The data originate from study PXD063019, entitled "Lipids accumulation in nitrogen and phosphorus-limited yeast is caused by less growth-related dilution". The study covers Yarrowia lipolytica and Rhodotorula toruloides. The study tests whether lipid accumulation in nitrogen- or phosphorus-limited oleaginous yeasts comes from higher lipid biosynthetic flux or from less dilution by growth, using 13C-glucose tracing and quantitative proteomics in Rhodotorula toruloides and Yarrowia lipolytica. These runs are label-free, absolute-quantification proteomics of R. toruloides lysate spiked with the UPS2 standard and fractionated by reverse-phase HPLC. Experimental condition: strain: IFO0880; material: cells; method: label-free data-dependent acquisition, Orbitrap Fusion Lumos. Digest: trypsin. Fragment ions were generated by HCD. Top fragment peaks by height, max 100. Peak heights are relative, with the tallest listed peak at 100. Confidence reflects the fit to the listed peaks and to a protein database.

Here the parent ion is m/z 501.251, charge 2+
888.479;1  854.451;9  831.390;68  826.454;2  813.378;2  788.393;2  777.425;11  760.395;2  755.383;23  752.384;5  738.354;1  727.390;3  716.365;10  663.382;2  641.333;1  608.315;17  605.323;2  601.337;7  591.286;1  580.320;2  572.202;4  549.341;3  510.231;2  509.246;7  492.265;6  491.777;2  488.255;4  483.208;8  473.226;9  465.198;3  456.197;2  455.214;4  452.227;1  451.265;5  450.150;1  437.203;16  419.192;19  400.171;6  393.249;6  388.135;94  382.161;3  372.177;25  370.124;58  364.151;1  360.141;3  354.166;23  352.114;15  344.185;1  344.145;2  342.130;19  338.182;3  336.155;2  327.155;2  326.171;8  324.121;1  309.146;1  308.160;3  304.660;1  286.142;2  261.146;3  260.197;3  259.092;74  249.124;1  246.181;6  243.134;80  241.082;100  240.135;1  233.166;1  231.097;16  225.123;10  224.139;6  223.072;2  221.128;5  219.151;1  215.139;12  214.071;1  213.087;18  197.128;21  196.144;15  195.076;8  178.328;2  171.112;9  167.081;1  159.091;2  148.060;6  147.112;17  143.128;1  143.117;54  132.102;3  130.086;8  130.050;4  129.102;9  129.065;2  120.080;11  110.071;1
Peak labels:
m/z 147.112: y1 +K
m/z 260.197: y2 +L
m/z 488.255: y3 +C[+125.0477]
m/z 601.337: y4 +L
m/z 716.365: y5 +D
m/z 831.390: y6 +D
m/z 171.112: b2 +GI
m/z 286.142: b3 +D
m/z 129.102: y1-H2O
m/z 130.086: y1-NH3
m/z 813.378: y6-H2O
m/z 143.117: a2
Shortlist:
1. GIDDLC[+125.0477]LK | 99%
Modifications: N-ethylmaleimide on C6
Elemental formula: C43H72N10O15S
Share of listed intensity explained: 18%
Backbone bonds with an ion: 6 of 7
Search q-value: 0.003
Measured neutral mass: 1000.487 Da